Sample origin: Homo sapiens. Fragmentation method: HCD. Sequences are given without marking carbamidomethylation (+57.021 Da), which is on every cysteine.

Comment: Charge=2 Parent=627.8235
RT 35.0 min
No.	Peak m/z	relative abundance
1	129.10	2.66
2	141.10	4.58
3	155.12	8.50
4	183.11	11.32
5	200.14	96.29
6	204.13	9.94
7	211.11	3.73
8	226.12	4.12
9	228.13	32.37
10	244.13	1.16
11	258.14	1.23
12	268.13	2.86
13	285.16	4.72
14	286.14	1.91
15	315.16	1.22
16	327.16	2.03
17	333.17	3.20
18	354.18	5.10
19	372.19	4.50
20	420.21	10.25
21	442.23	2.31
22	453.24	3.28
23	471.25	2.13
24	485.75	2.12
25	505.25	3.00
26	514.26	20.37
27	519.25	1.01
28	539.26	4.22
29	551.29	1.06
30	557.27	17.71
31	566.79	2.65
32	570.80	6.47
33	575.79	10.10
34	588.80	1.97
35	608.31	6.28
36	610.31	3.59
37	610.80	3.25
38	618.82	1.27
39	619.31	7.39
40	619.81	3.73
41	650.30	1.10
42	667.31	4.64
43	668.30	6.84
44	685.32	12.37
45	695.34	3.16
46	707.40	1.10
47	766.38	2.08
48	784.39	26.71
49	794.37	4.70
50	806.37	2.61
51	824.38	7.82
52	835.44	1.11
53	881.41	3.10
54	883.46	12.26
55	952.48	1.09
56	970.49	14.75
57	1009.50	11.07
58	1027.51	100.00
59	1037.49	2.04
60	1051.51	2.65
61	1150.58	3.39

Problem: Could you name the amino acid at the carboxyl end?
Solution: The residue is lysine (K).

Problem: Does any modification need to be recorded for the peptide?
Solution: No, there is none to report.

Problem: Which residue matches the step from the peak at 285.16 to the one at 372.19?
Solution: The distance between the peaks is 87.03, which fits the residue mass of serine (S), 87.03.

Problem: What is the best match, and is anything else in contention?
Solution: NIGSVVQHSEGK
ID confidence: firm

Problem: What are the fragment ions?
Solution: 204.13 y2 | 333.17 y3 | 420.21 y4 | 557.27 y5 | 685.32 y6 | 784.39 y7 | 883.46 y8 | 442.23 y8 2+ | 970.49 y9 | 485.75 y9 2+ | 1027.51 y10 | 514.26 y10 2+ | 570.80 y11 2+ | 228.13 b2 | 285.16 b3 | 372.19 b4 | 471.25 b5 | 835.44 b8 | 1051.51 b10 | 129.10 y1-H2O | 315.16 y3-H2O | 539.26 y5-H2O | 667.31 y6-H2O | 668.30 y6-NH3 | 766.38 y7-H2O | 952.48 y9-H2O | 1009.50 y10-H2O | 505.25 y10-H2O 2+ | 211.11 b2-NH3 | 268.13 b3-NH3 | 354.18 b4-H2O | 453.24 b5-H2O | 200.14 a2 | 618.82 prec-H2O 2+ | 619.31 prec-NH3 2+ | 226.12 GSV-H2O internal | 244.13 GSV internal | 258.14 IGS internal

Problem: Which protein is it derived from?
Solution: 26S proteasome non-ATPase regulatory subunit 9 (PSMD9, O00233), residues 175 to 186.